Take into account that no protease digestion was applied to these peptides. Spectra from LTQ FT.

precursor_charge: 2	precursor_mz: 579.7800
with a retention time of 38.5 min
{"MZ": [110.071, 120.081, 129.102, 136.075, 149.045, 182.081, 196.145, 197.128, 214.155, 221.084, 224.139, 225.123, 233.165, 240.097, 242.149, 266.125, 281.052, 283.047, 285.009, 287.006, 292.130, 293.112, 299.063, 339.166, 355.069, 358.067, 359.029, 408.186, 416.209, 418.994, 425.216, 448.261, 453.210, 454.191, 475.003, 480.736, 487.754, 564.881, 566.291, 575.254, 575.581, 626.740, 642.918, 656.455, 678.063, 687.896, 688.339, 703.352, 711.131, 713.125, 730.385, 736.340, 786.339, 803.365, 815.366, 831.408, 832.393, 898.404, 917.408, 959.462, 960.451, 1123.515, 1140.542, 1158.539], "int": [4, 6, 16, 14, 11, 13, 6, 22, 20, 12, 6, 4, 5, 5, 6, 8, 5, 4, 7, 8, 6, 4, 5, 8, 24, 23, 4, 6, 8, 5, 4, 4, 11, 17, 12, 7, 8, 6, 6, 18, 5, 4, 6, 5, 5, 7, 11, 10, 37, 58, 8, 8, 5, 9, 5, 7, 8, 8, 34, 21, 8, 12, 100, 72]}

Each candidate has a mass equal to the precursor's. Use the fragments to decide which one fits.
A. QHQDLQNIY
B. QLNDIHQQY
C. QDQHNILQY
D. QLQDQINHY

It's B: QLNDIHQQY. The b and y ion matches total 2 for A, 7 for B, 3 for C and 3 for D.

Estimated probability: 99%
Peaks accounted for: 182.081 = y1+, 575.254 = y4+, 688.339 = y5+, 803.365 = y6+, 917.408 = y7+, 242.149 = b2+, 425.216 = b7++, 292.130 = y2-H2O+, 293.112 = y2-NH3+, 786.339 = y6-NH3+, 224.139 = b2-H2O+, 225.123 = b2-NH3+, 339.166 = b3-NH3+, 453.210 = b4-H2O+, 454.191 = b4-NH3+, 566.291 = b5-H2O+, 703.352 = b6-H2O+, 831.408 = b7-H2O+, 832.393 = b7-NH3+, 416.209 = b7-H2O++, 959.462 = b8-H2O+, 960.451 = b8-NH3+, 214.155 = a2+, 110.071 = immonium H, 136.075 = immonium Y